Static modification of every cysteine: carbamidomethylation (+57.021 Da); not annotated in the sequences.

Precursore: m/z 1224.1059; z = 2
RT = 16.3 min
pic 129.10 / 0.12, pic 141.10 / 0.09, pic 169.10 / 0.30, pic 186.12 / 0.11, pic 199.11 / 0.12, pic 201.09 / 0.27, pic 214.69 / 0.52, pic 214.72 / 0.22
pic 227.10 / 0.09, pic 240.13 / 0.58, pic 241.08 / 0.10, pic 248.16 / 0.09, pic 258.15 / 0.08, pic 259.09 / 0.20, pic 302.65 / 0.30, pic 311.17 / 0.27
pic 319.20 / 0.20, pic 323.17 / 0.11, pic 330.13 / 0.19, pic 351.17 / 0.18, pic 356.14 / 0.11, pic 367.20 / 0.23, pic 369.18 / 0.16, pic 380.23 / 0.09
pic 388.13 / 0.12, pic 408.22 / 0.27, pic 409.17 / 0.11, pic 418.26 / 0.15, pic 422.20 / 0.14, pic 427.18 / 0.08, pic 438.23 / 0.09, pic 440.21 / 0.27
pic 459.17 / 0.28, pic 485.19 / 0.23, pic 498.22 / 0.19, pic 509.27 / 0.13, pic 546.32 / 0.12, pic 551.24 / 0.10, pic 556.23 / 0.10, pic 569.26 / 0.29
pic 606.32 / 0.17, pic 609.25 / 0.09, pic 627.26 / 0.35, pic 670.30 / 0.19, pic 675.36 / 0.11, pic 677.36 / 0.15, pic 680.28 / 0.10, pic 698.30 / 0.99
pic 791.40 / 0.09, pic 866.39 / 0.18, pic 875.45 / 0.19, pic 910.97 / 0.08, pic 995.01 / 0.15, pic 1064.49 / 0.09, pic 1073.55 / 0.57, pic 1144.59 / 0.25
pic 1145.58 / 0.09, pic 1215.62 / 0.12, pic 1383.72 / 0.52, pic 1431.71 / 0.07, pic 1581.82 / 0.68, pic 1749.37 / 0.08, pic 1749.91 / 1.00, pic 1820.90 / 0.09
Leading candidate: AEEEPAAPAPTPAAAPETAEGAVATK
ID confidence: high
Modifications: none; Elemental formula: C105H167N27O40; Mass error: +4.4 ppm; Matched intensity: 76%; Cleavages seen: 16 of 25; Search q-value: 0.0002; Protein: Uncharacterized protein (LOC100824270, I1GUX0); Protein positions: 48-73; Taxon: Brachypodium distachyon; Observed mass: 2446.197 Da; Residues whose order the peaks leave open: A1-E2, P8-A9, P10-T11, P12-A13, P16-A19, G21-A22, T25-K26
Labelled peaks:
129.10 y1-H2O
141.10 PA-CO internal
169.10 PA internal
199.11 PT internal
201.09 b2
227.10 EP internal
240.13 PAA internal
241.08 EE-H2O internal
248.16 y2
259.09 EE internal
311.17 AAPA internal
319.20 y3
330.13 b3
356.14 EEP internal
367.20 PAPT internal
369.18 EPAA internal
388.13 EEE internal
408.22 PAAPA internal
418.26 y4
427.18 EEPA internal
438.23 PTPAA internal
459.17 b4
485.19 EEEP internal
509.27 PTPAAA internal
546.32 y6
556.23 b5
609.25 b6-H2O
627.26 b6
670.30 a7
675.36 y7
680.28 b7-H2O
698.30 b7
791.40 y17^2
866.39 b9
875.45 y19^2
910.97 y20^2
995.01 y22^2
1064.49 b11
1073.55 y11
1144.59 y12
1215.62 y13
1383.72 y15
1581.82 y17
1749.91 y19

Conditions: Organism: Brachypodium distachyon. Experimental condition: material: leaf; health: healthy; extract: co-immunoprecipitation eluate, in-gel trypsin digest. Protease for the digest: trypsin. The measurements used Q Exactive HF as the mass spectrometer and HCD for fragmentation.